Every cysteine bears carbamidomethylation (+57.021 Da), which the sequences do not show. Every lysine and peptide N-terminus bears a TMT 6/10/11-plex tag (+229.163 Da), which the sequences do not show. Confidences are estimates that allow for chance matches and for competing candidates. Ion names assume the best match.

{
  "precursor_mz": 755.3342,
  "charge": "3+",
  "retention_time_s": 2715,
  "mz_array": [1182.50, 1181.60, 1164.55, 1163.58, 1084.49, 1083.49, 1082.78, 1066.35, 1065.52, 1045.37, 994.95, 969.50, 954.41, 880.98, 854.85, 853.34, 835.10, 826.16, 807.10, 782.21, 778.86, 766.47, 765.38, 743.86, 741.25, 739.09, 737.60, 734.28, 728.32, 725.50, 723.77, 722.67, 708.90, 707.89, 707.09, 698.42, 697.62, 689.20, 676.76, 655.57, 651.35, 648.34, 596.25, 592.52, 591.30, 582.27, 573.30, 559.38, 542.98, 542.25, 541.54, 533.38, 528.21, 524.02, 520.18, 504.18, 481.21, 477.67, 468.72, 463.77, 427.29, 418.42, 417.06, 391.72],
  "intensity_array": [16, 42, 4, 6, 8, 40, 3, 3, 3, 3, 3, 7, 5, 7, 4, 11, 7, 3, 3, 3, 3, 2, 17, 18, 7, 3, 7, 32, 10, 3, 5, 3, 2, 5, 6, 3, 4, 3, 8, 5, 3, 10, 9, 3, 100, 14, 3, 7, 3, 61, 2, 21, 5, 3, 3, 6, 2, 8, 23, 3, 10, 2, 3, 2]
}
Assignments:
504.18  y4
651.35  y5 +F
765.38  y7 +GG
969.50  y9 +GM(ox)
1181.60  y11 +PD
835.10  y16(2+)
481.21  b2 +HN
596.25  b3 +N(deam)
853.34  b6 +GEA
427.29  b6(2+)
954.41  b7 +T
477.67  b7(2+)
1083.49  b8 +E
542.25  b8(2+)
648.34  b10(2+) +PD
778.86  b13(2+) +GM(ox)G
880.98  b15(2+) +GF
994.95  b17(2+) +NN
1065.52  b8-18
766.47  y7 M+1
1182.50  y11 M+1
Suggested sequence: HNN(deam)GEATEPDGM(ox)GGFNNTR
Estimated probability: 0.90
Chemical formula: C88[13C]4H139N28[15N]O36S
Matched intensity: 43%
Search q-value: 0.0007
Protein: AMP-activated protein kinase glycogen-binding domain-containing protein (PAPYR_6562, A0ABQ8UGH8)
Organism: Paratrimastix pyriformis
Precursor neutral mass: 2262.981 Da
Order not shown by the fragments: H1-N2, G4-A6, P9-D10, G11-M12, T18-R19

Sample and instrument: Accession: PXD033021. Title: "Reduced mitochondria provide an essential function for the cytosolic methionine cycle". Sample from Paratrimastix pyriformis. Sample details: material: cells; tmt channels: differential centrifugation subcellular fractions (LOPIT). Digest: trypsin. Instrument and fragmentation method: Orbitrap Fusion, CID. Fragment tolerance: 0.5 m/z.